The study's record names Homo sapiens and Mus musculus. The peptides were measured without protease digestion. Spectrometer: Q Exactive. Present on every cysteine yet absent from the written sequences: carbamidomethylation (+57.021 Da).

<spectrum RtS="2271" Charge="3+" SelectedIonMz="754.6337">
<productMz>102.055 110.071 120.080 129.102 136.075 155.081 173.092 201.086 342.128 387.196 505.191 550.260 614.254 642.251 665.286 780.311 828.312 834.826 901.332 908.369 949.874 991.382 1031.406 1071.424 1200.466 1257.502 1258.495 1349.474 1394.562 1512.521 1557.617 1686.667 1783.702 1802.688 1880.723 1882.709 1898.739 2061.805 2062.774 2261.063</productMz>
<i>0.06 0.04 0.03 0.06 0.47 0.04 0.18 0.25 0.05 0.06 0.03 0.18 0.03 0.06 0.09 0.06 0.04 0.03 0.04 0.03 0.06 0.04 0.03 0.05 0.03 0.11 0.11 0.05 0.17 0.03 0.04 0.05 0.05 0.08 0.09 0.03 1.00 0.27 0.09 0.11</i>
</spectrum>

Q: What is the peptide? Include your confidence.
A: AEYPDEYHGEYQDDYPRD 0.99

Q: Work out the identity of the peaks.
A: 387.196 (y(3)), 550.260 (y(4)), 665.286 (y(5)), 780.311 (y(6)), 908.369 (y(7)), 1071.424 (y(8)), 1200.466 (y(9)), 1257.502 (y(10)), 1394.562 (y(11)), 1557.617 (y(12)), 1686.667 (y(13)), 1898.739 (y(15)), 949.874 (y(15)^2+), 2061.805 (y(16)), 1031.406 (y(16)^2+), 201.086 (b(2)), 834.826 (y(13)-H2O^2+), 1880.723 (y(15)-H2O), 173.092 (a(2)), 342.128 (PDE internal), 505.191 (EYPD internal), 642.251 (PDEYH internal), 102.055 (imm E), 110.071 (imm H), 136.075 (imm Y), 1258.495 (y(10) iso1)

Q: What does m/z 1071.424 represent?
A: mz=1071.424; ion=y(8); description=the last 8 residues (YQDDYPRD), charge 1+

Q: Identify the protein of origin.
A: Calponin-3 (CNN3, Q15417, Homo sapiens), residues 302 to 319.

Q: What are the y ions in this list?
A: y3, y4, y5, y6, y7, y8, y9, y10, y11, y12, y13, y15 and y16.

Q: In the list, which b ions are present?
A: b2.